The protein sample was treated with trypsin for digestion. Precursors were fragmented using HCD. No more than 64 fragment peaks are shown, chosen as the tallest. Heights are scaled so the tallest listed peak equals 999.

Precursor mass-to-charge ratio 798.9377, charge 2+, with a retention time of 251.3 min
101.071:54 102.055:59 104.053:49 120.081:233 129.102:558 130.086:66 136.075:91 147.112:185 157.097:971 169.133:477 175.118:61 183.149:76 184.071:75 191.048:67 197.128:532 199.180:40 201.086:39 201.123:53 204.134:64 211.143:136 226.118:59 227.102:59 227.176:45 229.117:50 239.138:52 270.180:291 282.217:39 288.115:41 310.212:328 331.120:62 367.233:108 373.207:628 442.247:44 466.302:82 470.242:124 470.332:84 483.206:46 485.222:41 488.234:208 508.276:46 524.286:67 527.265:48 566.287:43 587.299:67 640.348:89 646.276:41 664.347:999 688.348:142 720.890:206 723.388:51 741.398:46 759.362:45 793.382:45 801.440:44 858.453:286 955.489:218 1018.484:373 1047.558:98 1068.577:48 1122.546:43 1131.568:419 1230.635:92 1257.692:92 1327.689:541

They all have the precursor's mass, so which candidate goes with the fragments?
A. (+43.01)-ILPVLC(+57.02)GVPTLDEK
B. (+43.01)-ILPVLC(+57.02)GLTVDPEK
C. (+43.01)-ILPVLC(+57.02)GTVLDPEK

Which one? B, (+43.01)-ILPVLC(+57.02)GLTVDPEK.

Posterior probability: 0.99
Fragment annotation:
ion	m/z
imm. E	102.06
a(1)+	129.10
y(1)-NH3+	130.09
y(1)+	147.11
b(1)+	157.10
internal-PV-CO	169.13
internal-LP-CO	183.15
internal-PV	197.13
internal-TV	201.12
internal-LP	211.14
internal-PE	227.10
b(2)+	270.18
internal-LPV	310.21
b(3)+	367.23
y(3)+	373.21
b(4)+	466.30
internal-PVLC(+57.02)	470.24
y(4)+	488.23
internal-PVLC(+57.02)G	527.27
y(10)++	566.29
y(5)+	587.30
internal-PVLC(+57.02)GL	640.35
y(12)++	664.35
y(6)+	688.35
y(13)++	720.89
y(7)+	801.44
y(8)+	858.45
y(9)+	1018.48
y(10)+	1131.57
y(11)+	1230.64
y(12)+	1327.69